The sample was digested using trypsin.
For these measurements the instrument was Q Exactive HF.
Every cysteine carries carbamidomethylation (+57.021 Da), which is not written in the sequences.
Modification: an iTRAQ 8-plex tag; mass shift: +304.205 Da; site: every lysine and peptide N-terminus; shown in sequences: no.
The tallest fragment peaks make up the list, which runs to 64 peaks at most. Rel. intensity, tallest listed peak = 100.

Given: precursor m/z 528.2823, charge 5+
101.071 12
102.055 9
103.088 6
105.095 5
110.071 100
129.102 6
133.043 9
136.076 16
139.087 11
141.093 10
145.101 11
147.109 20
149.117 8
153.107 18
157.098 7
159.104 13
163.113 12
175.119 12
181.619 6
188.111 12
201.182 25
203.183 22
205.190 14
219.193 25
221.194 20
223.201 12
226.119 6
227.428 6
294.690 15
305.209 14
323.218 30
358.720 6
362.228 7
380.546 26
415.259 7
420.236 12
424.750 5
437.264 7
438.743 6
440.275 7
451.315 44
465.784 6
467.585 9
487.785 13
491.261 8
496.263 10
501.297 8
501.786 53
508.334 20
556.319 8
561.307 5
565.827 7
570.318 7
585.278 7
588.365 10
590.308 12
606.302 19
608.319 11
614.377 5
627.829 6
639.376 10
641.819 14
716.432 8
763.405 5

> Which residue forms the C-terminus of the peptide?
Lysine, written K.

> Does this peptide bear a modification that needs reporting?
Nope.

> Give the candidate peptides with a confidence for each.
LFSSHDYGAPQEATLGAHK
How sure: 0.99
Close rivals: none close

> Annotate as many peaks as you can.
101.071 immonium Q
102.055 immonium E
110.071 immonium H
136.076 immonium Y
226.119 internal GAP
294.690 y2++
305.209 tag ion
358.720 y4++
415.259 y5++
420.236 y9+++
438.743 b5++
451.315 y1
465.784 y6++
496.263 b6++
501.297 y7++
565.827 y8++
588.365 y2
606.302 b8++
641.819 b9++
716.432 y4

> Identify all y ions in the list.
y1, y2, y4, y5, y6, y7, y8 and y9.

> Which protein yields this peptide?
peptidylprolyl isomerase (A0A8C2R145), residues 503 to 521; number of other genes with the same peptide: 1.

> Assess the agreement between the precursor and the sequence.
Error -2.2 ppm vs. calculated m/z 528.2834.